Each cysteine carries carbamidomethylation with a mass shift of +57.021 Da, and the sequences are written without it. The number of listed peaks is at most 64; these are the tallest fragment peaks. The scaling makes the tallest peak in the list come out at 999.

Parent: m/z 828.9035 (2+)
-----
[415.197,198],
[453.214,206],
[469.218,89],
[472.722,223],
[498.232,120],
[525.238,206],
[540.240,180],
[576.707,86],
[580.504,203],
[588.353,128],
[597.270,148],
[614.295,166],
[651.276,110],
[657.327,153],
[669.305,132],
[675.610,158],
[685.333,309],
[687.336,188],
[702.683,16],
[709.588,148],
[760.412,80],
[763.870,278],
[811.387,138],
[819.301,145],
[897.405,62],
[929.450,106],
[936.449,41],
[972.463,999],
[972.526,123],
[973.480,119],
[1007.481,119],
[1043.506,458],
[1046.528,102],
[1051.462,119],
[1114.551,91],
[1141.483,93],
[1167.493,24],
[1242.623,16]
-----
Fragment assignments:
588.35: y6
760.41: y8 +DG
972.46: y10 +PD
1043.51: y11 +A
1114.55: y12 +A
1242.62: y13 +Q
415.20: b4
614.30: b6 +QA
685.33: b7 +A
897.41: b9 +PD
525.24: b5-H2O
597.27: b6-NH3
1051.46: b11-H2O
Peptide call: AQSQQAAPDDGATLGAR
Confidence: strong
Chemical formula: C66H109N23O27 | Theoretical neutral mass: 1655.7863 Da | Precursor mass error: +3.7 ppm | Intensity explained: 47% | Bonds covered: 6 of 16 | Protein match: Uncharacterized protein (CHLRE_03g156350v5, A0A2K3DW29) | Protein positions: 116-132 | Measured neutral mass: 1655.792 Da | Peptide ends: one end was not made by the enzyme

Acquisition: The analysed material came from Chlamydomonas reinhardtii. The study asks how mitochondrial complex I, including the ferredoxin bridge and carbonic anhydrase domain, is assembled in Chlamydomonas reinhardtii, focusing on the assembly factor NDUFAF3. Mitochondria from a strain with C-terminally 3xFLAG-tagged NDUFAF3 were used for anti-FLAG immunoprecipitations, compared with wild-type mitochondria. Protein G immunoprecipitations with or without TYKY antibodies were also run, and interacting proteins were identified by mass spectrometry. The proteins underwent trypsin digestion. Tandem mass spectra were obtained on Q Exactive.